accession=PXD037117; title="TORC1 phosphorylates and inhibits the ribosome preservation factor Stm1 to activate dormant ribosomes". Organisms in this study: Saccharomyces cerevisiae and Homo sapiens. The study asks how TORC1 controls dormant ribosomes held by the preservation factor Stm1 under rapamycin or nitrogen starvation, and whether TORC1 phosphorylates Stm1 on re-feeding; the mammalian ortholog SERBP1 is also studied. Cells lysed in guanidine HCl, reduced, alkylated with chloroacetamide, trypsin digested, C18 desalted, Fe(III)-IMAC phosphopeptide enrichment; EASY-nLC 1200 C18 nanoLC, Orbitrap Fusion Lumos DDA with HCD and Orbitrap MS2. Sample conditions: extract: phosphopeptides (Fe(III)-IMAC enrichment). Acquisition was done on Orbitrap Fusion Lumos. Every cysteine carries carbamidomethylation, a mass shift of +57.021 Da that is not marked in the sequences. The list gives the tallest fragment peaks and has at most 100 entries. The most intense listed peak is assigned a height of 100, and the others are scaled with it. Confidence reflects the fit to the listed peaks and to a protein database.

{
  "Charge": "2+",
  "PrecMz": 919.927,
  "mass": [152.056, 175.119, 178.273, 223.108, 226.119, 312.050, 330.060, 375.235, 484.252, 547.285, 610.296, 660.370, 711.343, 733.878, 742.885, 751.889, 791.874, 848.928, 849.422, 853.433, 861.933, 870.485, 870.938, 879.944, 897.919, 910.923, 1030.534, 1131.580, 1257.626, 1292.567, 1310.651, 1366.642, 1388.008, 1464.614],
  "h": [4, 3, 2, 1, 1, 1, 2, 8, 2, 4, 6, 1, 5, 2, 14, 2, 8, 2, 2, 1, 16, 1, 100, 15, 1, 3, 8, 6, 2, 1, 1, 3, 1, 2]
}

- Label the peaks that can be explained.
  175.119 = y1, 375.235 = y3, 484.252 = b4, 547.285 = y5, 610.296 = b6-H3PO4, 660.370 = y6, 711.343 = b7-H3PO4, 742.885 = y14-H3PO4^2, 791.874 = y14^2, 870.938 = precursor-H3PO4^2, 910.923 = precursor-H2O^2, 1030.534 = y9, 1131.580 = y10, 1257.626 = y12-H3PO4, 1292.567 = b11, 1366.642 = b13-H3PO4, 1464.614 = b13

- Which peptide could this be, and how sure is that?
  {"[Acetyl]-VDARGS[Phospho]TPCLIGDSIR": 0.95}

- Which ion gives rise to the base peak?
  m/z 870.938: precursor-H3PO4^2, the whole peptide after loss of phosphoric acid.